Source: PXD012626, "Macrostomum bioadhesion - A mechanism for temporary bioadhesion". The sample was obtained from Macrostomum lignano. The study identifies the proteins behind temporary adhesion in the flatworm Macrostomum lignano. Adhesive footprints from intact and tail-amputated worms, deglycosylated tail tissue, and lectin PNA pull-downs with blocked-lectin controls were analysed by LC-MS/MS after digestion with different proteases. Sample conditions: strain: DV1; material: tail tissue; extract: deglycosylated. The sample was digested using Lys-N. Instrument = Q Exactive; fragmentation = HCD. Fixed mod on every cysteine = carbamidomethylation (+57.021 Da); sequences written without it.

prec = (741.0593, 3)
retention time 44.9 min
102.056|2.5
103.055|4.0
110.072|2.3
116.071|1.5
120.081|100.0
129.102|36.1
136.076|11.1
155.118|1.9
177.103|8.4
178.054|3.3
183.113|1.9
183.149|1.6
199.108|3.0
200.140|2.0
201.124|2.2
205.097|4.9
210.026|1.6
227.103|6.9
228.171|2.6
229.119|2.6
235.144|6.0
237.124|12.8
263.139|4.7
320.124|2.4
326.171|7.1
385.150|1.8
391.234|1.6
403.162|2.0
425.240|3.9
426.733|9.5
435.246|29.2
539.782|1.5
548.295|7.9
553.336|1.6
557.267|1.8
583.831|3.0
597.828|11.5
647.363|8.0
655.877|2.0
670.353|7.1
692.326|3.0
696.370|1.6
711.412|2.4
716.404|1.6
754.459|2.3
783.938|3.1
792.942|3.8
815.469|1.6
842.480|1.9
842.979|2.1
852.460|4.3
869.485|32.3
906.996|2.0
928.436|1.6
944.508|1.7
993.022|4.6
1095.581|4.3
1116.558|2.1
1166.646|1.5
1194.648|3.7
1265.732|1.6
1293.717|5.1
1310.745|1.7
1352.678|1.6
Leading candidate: KALERGVDPEVVKYVEDGFA
Certainty: confident
Molecular formula: C100H157N25O32
Matched intensity: 79%
Bonds covered: 11 of 19
Precursor neutral mass: 2220.156 Da
Order not fixed by the main ion series: K1-A2, L3-V7, P9-E10, D17-G18, F19-A20
Labelled peaks:
102.056|2.5 [imm(E)]
103.055|4.0 [n/a]
110.072|2.3 [n/a]
116.071|1.5 [n/a]
120.081|100.0 [imm(F)]
129.102|36.1 [n/a]
136.076|11.1 [imm(Y)]
155.118|1.9 [n/a]
177.103|8.4 [GF-CO internal]
178.054|3.3 [n/a]
183.113|1.9 [b2-NH3]
183.149|1.6 [n/a]
199.108|3.0 [PE-CO internal]
200.140|2.0 [b2]
201.124|2.2 [EV-CO internal]
205.097|4.9 [GF internal]
210.026|1.6 [n/a]
227.103|6.9 [PE internal]
228.171|2.6 [VK internal]
229.119|2.6 [EV internal]
235.144|6.0 [YV-CO internal]
237.124|12.8 [y2]
263.139|4.7 [YV internal]
320.124|2.4 [DGF internal]
326.171|7.1 [PEV internal]
385.150|1.8 [n/a]
391.234|1.6 [VKY internal]
403.162|2.0 [n/a]
425.240|3.9 [b4-NH3]
426.733|9.5 [b8-NH3++]
435.246|29.2 [b8++]
539.782|1.5 [b10-NH3++]
548.295|7.9 [b10++]
553.336|1.6 [PEVVK internal]
557.267|1.8 [n/a]
583.831|3.0 [n/a]
597.828|11.5 [b11++]
647.363|8.0 [b12++]
655.877|2.0 [n/a]
670.353|7.1 [n/a]
692.326|3.0 [n/a]
696.370|1.6 [n/a]
711.412|2.4 [b13++]
716.404|1.6 [n/a]
754.459|2.3 [b7]
783.938|3.1 [b14-H2O++]
792.942|3.8 [b14++]
815.469|1.6 [n/a]
842.480|1.9 [b15++]
842.979|2.1 [b15++ iso1]
852.460|4.3 [b8-NH3]
869.485|32.3 [b8]
906.996|2.0 [b16++]
928.436|1.6 [y8]
944.508|1.7 [n/a]
993.022|4.6 [b18++]
1095.581|4.3 [b10]
1116.558|2.1 [n/a]
1166.646|1.5 [n/a]
1194.648|3.7 [b11]
1265.732|1.6 [n/a]
1293.717|5.1 [b12]
1310.745|1.7 [n/a]
1352.678|1.6 [y12]